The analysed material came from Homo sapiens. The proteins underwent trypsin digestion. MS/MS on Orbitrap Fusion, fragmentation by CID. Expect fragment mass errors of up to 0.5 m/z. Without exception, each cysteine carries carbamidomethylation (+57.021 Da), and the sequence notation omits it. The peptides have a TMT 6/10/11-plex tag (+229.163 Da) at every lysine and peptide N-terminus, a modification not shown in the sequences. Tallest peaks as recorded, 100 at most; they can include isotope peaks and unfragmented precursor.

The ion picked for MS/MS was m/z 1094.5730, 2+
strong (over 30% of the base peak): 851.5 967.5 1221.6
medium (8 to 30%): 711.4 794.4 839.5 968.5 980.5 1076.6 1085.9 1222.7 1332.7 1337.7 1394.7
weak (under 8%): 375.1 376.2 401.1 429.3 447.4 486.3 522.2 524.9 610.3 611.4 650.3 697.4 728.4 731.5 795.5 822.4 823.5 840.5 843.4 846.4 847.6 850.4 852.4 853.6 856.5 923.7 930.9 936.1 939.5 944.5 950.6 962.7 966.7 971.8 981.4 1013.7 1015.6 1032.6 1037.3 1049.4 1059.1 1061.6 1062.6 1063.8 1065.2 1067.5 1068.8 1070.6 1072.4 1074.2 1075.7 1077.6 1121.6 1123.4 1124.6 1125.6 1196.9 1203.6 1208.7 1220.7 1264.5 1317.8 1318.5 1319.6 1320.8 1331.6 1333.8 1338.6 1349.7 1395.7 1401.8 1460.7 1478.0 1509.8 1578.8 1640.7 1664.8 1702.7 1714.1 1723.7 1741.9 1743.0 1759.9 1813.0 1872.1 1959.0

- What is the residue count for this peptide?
  It has 17 residues.

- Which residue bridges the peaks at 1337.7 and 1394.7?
  Spacing 57.0 -> glycine (G), residue mass 57.0.

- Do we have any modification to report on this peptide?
  No, nothing to report.

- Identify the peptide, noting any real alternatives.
  AQGPQQQPGSEGPSYAK - very high

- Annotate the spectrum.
  y1 at 376.2; b2 at 429.3; y2 at 447.4; b3 at 486.3; y3 at 610.3; y4 at 697.4; b5 at 711.4; y5 at 794.4; y5 iso1 at 795.5; b6-NH3 at 822.4; b6 at 839.5; b6 iso1 at 840.5; y6 at 851.5; y6 iso1 at 852.4; a7 at 939.5; b7-NH3 at 950.6; b7 at 967.5; b7 iso1 at 968.5; y7 at 980.5; y7 iso1 at 981.4; y8 at 1067.5; b9 at 1121.6; y9 at 1124.6; y9 iso1 at 1125.6; y10-H2O at 1203.6; b10 at 1208.7; y10 at 1221.6; y10 iso1 at 1222.7; y11-NH3 at 1332.7; y11-NH3 iso1 at 1333.8; b11 at 1337.7; b11 iso1 at 1338.6; y11 at 1349.7; b12 at 1394.7; b12 iso1 at 1395.7; y12-NH3 at 1460.7; b14 at 1578.8; y15 at 1759.9

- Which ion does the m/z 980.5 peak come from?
  At m/z 980.5: y7, corresponding to the last 7 residues (EGPSYAK), charge 1+.

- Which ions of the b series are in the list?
  b2, b3, b5, b6, b7, b9, b10, b11, b12 and b14.